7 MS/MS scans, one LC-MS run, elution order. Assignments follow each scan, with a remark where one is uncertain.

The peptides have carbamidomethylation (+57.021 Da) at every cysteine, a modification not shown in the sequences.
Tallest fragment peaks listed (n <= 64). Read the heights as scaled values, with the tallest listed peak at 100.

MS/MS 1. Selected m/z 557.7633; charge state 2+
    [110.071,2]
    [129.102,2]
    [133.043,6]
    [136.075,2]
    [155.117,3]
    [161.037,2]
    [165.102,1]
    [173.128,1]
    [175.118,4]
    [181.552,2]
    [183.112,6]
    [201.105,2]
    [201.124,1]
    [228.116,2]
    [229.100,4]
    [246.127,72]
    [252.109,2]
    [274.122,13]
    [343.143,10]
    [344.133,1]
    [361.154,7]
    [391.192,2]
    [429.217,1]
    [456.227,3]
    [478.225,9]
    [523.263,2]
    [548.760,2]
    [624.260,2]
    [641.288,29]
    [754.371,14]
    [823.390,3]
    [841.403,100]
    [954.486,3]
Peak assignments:
* 175.118 = y1
* 391.192 = y3
* 478.225 = y4
* 641.288 = y5
* 754.371 = y6
* 841.403 = y7
* 954.486 = y8
* 274.122 = b2
* 361.154 = b3
* 624.260 = y5-NH3
* 823.390 = y7-H2O
* 343.143 = b3-H2O
* 456.227 = b4-H2O
* 133.043 = a1
* 246.127 = a2
* 548.760 = p-H2O²⁺
* 173.128 = internal IS-CO
* 183.112 = internal IS-H2O
* 201.124 = internal IS
* 136.075 = Imm-Y
Hits:
* CISIYSSER 0.99
Modifications: only the fixed ones; Precursor error: -0.4 ppm; Order taken from the database: S7-E8

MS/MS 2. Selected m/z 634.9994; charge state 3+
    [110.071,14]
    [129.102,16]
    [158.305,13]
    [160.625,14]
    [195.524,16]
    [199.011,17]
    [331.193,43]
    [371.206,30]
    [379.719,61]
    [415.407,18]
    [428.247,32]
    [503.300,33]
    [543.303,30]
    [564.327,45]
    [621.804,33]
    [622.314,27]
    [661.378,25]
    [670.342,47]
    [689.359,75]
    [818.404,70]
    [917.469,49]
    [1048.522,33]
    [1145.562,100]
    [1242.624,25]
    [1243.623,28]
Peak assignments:
* 503.300 = y5
* 689.359 = y7
* 818.404 = y8
* 917.469 = y9
* 1048.522 = y10
* 1145.562 = y11
* 1242.624 = y12
* 621.804 = y12²⁺
* 670.342 = y13²⁺
* 564.327 = b5
* 661.378 = b6
* 331.193 = b6²⁺
* 379.719 = b7²⁺
* 428.247 = b8²⁺
* 543.303 = b10²⁺
* 371.206 = b7-NH3²⁺
* 110.071 = Imm-H
* 1243.623 = y12 iso1
Hits:
* HKLANPPPMVEGEGLASR 0.90
Modifications: none; Precursor error: -0.9 ppm; Order taken from the database: H1-N5, G12-E13, G14-R18

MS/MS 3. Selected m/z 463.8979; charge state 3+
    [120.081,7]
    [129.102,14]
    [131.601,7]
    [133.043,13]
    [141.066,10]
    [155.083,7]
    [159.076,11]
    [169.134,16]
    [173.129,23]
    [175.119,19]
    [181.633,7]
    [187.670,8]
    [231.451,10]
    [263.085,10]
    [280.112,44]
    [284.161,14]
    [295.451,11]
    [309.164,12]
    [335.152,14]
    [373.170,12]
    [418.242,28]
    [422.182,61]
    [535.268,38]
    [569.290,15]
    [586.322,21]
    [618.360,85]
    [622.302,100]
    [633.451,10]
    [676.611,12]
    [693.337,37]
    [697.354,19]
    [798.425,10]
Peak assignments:
* 175.119 = y1
* 622.302 = y5
* 693.337 = y6
* 697.354 = b7
* 133.043 = Imm-C(cam)
Hits:
* EAPTQGLACVSTR 0.85
* QDGLSPKEISCR 0.05
Modifications: only the fixed ones; Precursor error: +0.0 ppm; Order taken from the database: E1-L7, C9-T12

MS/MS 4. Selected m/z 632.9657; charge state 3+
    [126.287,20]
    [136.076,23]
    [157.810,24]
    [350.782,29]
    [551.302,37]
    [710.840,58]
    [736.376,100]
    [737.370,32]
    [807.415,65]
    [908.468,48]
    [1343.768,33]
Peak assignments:
* 551.302 = y4
* 736.376 = y6
* 807.415 = y7
* 908.468 = y8
* 710.840 = y13²⁺
* 737.370 = y14-H2O²⁺
Hits:
* GSNFAPETGQTAGQFQTR 0.90
Modifications: none; Precursor error: -0.5 ppm; Order taken from the database: G1-A5, P6-Q10, G13-Q14, F15-R18

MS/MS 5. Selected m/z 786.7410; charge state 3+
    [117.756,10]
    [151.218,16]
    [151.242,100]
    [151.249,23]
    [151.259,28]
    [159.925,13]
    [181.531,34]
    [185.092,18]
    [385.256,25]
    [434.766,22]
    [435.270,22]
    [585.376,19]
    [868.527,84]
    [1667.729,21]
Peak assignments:
* 385.256 = y3
* 585.376 = y5
* 868.527 = y8
* 434.766 = y8²⁺
* 435.270 = y8²⁺ iso1
Hits:
* NKPYISWPSSGGSEPSVTVPLR 0.60

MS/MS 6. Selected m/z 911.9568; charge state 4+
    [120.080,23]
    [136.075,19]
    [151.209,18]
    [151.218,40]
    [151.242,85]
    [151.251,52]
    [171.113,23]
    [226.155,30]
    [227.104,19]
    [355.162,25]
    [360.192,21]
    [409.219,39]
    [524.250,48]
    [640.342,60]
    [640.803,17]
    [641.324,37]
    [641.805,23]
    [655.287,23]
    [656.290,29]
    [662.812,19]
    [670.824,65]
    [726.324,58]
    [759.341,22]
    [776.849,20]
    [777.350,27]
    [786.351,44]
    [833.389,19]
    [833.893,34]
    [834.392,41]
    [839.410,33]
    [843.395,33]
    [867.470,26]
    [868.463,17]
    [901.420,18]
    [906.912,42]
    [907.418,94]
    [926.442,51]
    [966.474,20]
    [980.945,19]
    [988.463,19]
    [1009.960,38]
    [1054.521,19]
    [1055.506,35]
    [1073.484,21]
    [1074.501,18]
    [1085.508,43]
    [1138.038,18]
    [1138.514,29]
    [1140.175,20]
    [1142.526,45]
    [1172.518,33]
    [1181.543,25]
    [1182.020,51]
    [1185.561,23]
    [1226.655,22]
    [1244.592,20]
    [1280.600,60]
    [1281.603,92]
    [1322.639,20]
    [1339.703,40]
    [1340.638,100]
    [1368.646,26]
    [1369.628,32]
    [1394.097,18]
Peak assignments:
* 640.342 = y6
* 901.420 = y8
* 988.463 = y9
* 1085.508 = y10
* 1142.526 = y11
* 1340.638 = y13
* 670.824 = y13²⁺
* 1055.506 = y19²⁺
* 171.113 = b2
* 1339.703 = b13
* 1322.639 = y13-H2O
* 726.324 = y14-NH3²⁺
* 776.849 = y15-NH3²⁺
* 1368.646 = y25-NH3²⁺
* 360.192 = internal PVY
* 120.080 = Imm-F
* 136.075 = Imm-Y
* 777.350 = y15-NH3²⁺ iso1
Hits:
* GISSQPKPPFSVNPVYITYTQPTGPSCTPSPSPR 0.90
Modifications: only the fixed ones; Precursor error: +0.0 ppm; Order taken from the database: G1-I2, S3-N13, P14-V15, Y16-Q21, P22-T23, C27-T28, P29-R34
Further peaks fit a co-eluting peptide: TPVQDHRSEQSSMSIEFGQESPEQSLAMDFSR, charge 4, m/z 910.91; its peaks: y3 409.219, y4 524.250, y5 655.287, y7 839.410, y8 926.442, y11 1280.600

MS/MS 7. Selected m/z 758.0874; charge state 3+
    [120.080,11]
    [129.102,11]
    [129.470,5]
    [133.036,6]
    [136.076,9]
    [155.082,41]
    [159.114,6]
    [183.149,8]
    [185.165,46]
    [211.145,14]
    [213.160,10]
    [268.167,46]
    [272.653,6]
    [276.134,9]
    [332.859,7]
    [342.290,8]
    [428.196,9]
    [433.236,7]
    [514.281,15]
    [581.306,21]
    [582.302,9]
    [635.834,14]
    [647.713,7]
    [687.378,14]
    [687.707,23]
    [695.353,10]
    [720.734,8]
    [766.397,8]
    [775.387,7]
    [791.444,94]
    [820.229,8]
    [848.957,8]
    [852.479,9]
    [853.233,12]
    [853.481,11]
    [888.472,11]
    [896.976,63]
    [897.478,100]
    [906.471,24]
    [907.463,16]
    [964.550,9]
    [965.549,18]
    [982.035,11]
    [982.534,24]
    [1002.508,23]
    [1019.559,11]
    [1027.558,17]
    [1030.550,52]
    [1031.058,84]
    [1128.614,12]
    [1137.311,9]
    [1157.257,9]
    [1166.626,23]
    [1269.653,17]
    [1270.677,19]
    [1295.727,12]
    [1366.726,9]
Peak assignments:
* 581.306 = y5
* 791.444 = y7
* 906.471 = y8
* 1019.559 = y9
* 1166.626 = y10
* 896.976 = y16²⁺
* 982.035 = y18²⁺
* 1030.550 = y19²⁺
* 213.160 = b2
* 185.165 = a2
* 268.167 = internal PGL
* 428.196 = internal PSGW
* 120.080 = Imm-F
* 897.478 = y16²⁺ iso1
* 982.534 = y18²⁺ iso1
* 1031.058 = y19²⁺ iso1
Hits:
* IVPGLPSGWAKFLDPITGTFR 0.90
Modifications: none; Precursor error: -0.5 ppm; Order taken from the database: I1-V2, G4-L5, P6-K11, P15-I16, T17-R21

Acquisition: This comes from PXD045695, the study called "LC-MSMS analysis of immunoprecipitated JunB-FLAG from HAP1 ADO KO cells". The sample was obtained from Homo sapiens. Flag-Trap immunoprecipitation of JUNB-FLAG, on-bead reduction (DTT), alkylation (chloroacetamide), overnight Arg-C digestion, C18 desalting; nanoLC (Ultimate 3000, EASY-spray) coupled to Orbitrap Eclipse, label-free DDA. Conditions of this sample: strain: HAP1; material: cells; genotype: ADO knockout, transfected with JUNB-FLAG plasmid; health: chronic myelogenous leukemia derived cell line; treatment: non-targeting control siRNA; dose: 25 nM siRNA; medium: IMDM; extract: JUNB-FLAG immunoprecipitation (Flag-Trap), Arg-C digest. The instrument was Orbitrap Eclipse, and the fragmentation method was HCD.